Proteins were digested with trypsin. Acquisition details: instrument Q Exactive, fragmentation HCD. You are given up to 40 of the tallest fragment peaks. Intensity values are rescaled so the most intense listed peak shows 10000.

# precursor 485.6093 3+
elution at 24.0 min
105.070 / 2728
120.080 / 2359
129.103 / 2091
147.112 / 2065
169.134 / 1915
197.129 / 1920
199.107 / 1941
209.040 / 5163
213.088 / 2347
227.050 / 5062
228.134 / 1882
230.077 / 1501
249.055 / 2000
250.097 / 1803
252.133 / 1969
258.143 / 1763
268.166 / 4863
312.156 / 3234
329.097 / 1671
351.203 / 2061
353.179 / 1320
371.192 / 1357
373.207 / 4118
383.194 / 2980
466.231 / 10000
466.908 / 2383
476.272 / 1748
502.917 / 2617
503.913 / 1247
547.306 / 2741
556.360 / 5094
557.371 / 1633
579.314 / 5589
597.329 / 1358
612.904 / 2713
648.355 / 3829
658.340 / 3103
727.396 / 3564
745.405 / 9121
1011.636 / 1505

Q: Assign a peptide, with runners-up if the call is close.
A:
1. DPVATILPTATVEK (prob. 99%)

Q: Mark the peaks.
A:
b5-H2O: 466.23
y7: 745.41
b6-H2O: 579.31
internal PVA: 268.17
y7++: 373.21
y6: 648.36
y7-H2O: 727.40
b3: 312.16
b4: 383.19
y5: 547.31
b2: 213.09
y1-H2O: 129.10
y1: 147.11
internal PT: 199.11
internal PV: 197.13
internal PV-CO: 169.13
y2-H2O: 258.14
y4: 476.27
b6: 597.33
internal PTAT: 371.19

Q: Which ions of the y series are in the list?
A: y1, y4, y5, y6 and y7.

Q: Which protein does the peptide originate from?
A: CO(2)-response secreted protease (CRSP, Q9LNU1, Arabidopsis thaliana), residues 471 to 484 (other genes whose proteins hold it: 4).

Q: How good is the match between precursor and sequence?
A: Referenced to the computed m/z of 485.6082, the error is +2.2 ppm.

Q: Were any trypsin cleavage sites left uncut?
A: Missed sites: 0.